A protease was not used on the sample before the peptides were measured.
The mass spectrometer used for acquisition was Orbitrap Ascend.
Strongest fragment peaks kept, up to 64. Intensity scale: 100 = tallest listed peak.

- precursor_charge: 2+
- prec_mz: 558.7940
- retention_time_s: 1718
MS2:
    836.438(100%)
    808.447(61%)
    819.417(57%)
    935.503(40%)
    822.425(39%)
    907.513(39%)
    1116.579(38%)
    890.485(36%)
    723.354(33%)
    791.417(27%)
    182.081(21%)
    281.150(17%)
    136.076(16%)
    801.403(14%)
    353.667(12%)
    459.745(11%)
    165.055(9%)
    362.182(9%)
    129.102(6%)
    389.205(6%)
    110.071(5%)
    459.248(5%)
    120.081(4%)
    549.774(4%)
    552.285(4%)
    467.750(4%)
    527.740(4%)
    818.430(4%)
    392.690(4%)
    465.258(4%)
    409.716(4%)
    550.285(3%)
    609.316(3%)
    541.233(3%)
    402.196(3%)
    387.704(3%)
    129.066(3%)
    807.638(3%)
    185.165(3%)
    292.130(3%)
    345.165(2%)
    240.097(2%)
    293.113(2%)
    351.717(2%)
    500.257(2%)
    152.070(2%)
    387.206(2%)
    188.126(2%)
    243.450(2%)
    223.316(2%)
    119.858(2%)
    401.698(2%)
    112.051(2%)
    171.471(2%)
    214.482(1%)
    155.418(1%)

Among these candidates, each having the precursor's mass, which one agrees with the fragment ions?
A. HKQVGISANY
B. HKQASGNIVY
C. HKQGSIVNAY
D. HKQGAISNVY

B fits best.

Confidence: very strong
Explained peaks: immonium H (110.071) | immonium Y (136.076) | y1 (182.081) | y2 (281.150) | b7-NH3 2+ (353.667) | b7 2+ (362.182) | b8-H2O 2+ (409.716) | b9-H2O 2+ (459.248) | b9-NH3 2+ (459.745) | b4 (465.258) | prec-NH3 2+ (550.285) | b5 (552.285) | b6 (609.316) | b7 (723.354) | a8 (808.447) | b8-H2O (818.430) | b8-NH3 (819.417) | b8 (836.438) | a9 (907.513) | b9 (935.503) | prec (1116.579)